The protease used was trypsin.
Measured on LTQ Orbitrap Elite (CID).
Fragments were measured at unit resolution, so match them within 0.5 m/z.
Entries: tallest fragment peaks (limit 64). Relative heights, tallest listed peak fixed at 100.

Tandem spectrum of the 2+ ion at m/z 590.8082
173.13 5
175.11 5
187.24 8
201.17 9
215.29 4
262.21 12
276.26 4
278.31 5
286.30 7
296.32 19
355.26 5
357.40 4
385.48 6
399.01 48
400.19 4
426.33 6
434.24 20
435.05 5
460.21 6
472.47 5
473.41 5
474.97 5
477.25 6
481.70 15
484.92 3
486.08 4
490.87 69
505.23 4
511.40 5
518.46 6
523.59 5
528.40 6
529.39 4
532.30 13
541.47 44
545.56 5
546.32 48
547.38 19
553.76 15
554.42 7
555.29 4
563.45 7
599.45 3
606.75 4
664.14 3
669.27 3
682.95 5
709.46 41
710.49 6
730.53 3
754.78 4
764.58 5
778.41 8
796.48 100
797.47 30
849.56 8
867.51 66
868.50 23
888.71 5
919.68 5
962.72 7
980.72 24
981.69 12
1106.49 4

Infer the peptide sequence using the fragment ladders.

In neutral form, the 2+ precursor at m/z 590.8082 has a mass of 1179.602 Da.

y series, read from the C-terminus, starting from water plus a proton (19.018):
y1 175.11: +156.09 = R
y2 262.21: +87.10 = S
y4 546.32: +284.11 = possibly F + H, or H + M(+15.99), or K/Q + R (order not shown)
y5 709.46: +163.14 = Y
y6 796.48: +87.02 = S
y7 867.51: +71.03 = A
y8 980.72: +113.21 = L/I
Delta mass, final y ion to intact peptide (MH+): 199.89 = possibly A + E, or L/I + S, or T + V (order not shown)

b series from the N-terminal end, starting value H+ (1.007):
b2 201.17: +200.16 = possibly A + E, or L/I + S, or T + V (order not shown)
b? 472.47: +271.30 = possibly D + R (order not shown)
b? 919.68: +447.21 = a stretch that the mass alone does not identify
From the last b ion to the whole peptide (MH+, less water): 242.92 = possibly D + K/Q, or E + N, or G + W, or R + S (order not shown)

What the steps support is (200.16 Da)LASY(284.11 Da)SR; they leave the rest open. L stands for leucine or isoleucine, which have the same mass.

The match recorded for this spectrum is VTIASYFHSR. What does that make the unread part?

200.16 Da is VT, whose residues add up to 200.116.
284.11 Da is FH, whose residues add up to 284.127.
Whole peptide: calculated 1179.604 Da, measured 1179.602.

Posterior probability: 0.99
Marked peaks:
175.11 → y1+
262.21 → y2+
546.32 → y4+
709.46 → y5+
355.26 → y5++
796.48 → y6+
399.01 → y6++
867.51 → y7+
434.24 → y7++
980.72 → y8+
490.87 → y8++
541.47 → y9++
201.17 → b2+
472.47 → b5+
919.68 → b8+
528.40 → y4-H2O+
778.41 → y6-H2O+
849.56 → y7-H2O+
532.30 → y9-H2O++
296.32 → b3-H2O+
173.13 → a2+
286.30 → a3+
357.40 → a4+
547.38 → y4+ isotope
710.49 → y5+ isotope
797.47 → y6+ isotope
868.50 → y7+ isotope
981.69 → y8+ isotope